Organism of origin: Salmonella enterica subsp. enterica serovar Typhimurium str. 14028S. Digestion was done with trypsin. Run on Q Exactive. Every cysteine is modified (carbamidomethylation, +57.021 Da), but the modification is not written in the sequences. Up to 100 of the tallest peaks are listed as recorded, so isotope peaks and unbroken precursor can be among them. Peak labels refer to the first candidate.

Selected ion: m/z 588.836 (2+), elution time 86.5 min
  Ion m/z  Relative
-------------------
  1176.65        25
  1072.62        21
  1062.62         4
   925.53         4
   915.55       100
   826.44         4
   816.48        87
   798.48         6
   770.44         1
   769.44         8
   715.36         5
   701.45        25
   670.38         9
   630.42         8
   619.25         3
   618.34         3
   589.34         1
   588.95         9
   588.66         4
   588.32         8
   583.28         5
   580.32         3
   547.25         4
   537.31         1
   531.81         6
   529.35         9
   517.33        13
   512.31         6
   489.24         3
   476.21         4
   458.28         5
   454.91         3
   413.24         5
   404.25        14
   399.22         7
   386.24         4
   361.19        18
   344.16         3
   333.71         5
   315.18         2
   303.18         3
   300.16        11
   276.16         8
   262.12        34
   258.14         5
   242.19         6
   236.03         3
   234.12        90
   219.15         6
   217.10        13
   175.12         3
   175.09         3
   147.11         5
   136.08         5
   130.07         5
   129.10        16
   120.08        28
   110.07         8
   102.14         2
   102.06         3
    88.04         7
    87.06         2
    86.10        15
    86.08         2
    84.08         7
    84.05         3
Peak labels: 147.11 y1+ +K, 276.16 y2+ +E, 404.25 y3+ +K, 517.33 y4+ +I, 630.42 y5+ +I, 701.45 y6+ +A, 816.48 y7+ +D, 915.55 y8+ +V, 458.28 y8++, 1062.62 y9+ +F, 531.81 y9++, 262.12 b2+ +NF, 361.19 b3+ +V, 476.21 b4+ +D, 547.25 b5+ +A, 129.10 y1-H2O+, 258.14 y2-H2O+, 386.24 y3-H2O+, 798.48 y7-H2O+, 344.16 b3-NH3+, 87.06 a1+, 234.12 a2+, 580.32 parent-NH3++, 242.19 IK internal, 300.16 DAI internal, 399.22 VDAI internal, 413.24 DAII internal, 84.05 imm E-H2O, 84.08 imm K-NH3, 86.10 imm L/I, 88.04 imm D, 102.06 imm E, 120.08 imm F
Shortlist:
- NFVDAIIKEK (prob. 99%)
Molecular formula: C54H89N13O16 | Theoretical neutral mass: 1175.6550 Da | Backbone bonds with an ion: 9 of 9 | Neutral mass: 1175.657 Da | Order not fixed by the main ion series: none